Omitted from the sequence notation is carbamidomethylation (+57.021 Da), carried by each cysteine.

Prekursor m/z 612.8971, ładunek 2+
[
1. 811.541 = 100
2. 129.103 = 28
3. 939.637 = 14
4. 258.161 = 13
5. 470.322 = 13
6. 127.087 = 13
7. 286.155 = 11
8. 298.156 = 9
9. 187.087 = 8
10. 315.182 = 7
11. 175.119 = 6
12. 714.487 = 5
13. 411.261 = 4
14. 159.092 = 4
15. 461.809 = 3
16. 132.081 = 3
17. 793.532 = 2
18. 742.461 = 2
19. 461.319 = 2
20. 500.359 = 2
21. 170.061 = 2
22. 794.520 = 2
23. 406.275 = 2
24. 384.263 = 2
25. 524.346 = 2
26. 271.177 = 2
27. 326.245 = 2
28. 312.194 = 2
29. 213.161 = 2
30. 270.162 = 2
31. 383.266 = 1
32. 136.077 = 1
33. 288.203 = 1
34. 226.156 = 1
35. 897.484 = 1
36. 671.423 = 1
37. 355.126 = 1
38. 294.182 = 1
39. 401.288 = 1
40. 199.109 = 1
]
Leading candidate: VWKPTLVILR
Confidence: near certain
Chemical formula: C60H101N15O12; Calculated mass: 1223.7754 Da; Precursor error: +3.5 ppm; Measured neutral mass: 1223.780 Da
Annotated peaks:
  811.541 y7
  939.637 y8
  258.161 a2
  470.322 y8 2+
  286.155 b2
  315.182 int WK
  175.119 y1
  714.487 y6
  411.261 int PTLV
  159.092 Imm-W
  461.809 y8-NH3 2+
  793.532 y7-H2O
  461.319 y8-H2O 2+
  500.359 y4
  794.520 y7-NH3
  406.275 y7 2+
  384.263 y3-NH3
  524.346 int PTLVI
  271.177 y2-NH3
  326.245 int LVI
  312.194 int PTL
  213.161 int LV
  288.203 y2
  226.156 int KP
  294.182 int PTL-H2O
  401.288 y3
  199.109 int PT

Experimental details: Species sampled: Homo sapiens. The fragmentation method was HCD.